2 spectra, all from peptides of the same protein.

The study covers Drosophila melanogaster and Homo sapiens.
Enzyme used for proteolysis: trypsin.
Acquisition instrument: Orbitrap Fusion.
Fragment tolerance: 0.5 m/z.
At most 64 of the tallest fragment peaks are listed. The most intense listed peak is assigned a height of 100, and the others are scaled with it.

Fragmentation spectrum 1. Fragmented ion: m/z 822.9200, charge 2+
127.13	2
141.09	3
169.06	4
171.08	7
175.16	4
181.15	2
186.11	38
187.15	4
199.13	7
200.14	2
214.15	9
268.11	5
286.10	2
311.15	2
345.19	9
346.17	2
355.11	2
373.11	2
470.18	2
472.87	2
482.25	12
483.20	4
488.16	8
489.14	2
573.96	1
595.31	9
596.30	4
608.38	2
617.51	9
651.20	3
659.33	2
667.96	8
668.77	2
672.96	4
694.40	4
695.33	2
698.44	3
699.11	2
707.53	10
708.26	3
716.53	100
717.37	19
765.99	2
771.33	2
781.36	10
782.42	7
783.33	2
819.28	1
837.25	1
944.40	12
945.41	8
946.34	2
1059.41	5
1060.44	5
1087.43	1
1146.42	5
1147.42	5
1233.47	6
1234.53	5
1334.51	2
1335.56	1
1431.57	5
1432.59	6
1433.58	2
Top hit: NVPTSSDYSVIHGLR (0.99)
Matched peaks:
| m/z | ion |
|---|---|
| 175.16 | y1 |
| 345.19 | y3 |
| 482.25 | y4 |
| 595.31 | y5 |
| 694.40 | y6 |
| 781.36 | y7 |
| 944.40 | y8 |
| 1059.41 | y9 |
| 1233.47 | y11 |
| 617.51 | y11^2+ |
| 1334.51 | y12 |
| 667.96 | y12^2+ |
| 1431.57 | y13 |
| 716.53 | y13^2+ |
| 765.99 | y14^2+ |
| 214.15 | b2 |
| 707.53 | y13-H2O^2+ |
| 186.11 | a2 |
| 483.20 | y4 iso1 |
| 596.30 | y5 iso1 |
| 695.33 | y6 iso1 |
| 945.41 | y8 iso1 |
| 1234.53 | y11 iso1 |
| 1335.56 | y12 iso1 |

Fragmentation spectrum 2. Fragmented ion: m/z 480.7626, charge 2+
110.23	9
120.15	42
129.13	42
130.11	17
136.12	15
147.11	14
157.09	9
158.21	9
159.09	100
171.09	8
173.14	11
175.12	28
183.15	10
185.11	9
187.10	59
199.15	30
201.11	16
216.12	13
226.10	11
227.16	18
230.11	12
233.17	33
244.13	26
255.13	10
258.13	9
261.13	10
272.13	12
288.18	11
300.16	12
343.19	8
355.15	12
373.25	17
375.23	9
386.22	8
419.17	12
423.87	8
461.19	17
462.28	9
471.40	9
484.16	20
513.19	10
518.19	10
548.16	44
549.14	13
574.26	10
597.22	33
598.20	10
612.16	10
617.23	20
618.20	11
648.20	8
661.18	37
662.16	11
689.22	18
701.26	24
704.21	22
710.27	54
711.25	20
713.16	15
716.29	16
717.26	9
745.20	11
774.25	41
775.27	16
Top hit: SVLLEM(+15.99)PR (0.99)
Matched peaks:
| m/z | ion |
|---|---|
| 175.12 | y1 |
| 419.17 | y3 |
| 548.16 | y4 |
| 661.18 | y5 |
| 774.25 | y6 |
| 187.10 | b2 |
| 300.16 | b3 |
| 689.22 | b6 |
| 157.09 | y1-H2O |
| 159.09 | a2 |
| 272.13 | y2 or a3 |
| 549.14 | y4 iso1 |
| 662.16 | y5 iso1 |
| 775.27 | y6 iso1 |

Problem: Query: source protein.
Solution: Protein asunder (Asun, Q9VEX5, Drosophila melanogaster).

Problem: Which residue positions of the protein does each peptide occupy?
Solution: NVPTSSDYSVIHGLR (123-137), SVLLEMPR (370-377).

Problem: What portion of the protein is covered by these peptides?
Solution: 3% (23 of 689 residues).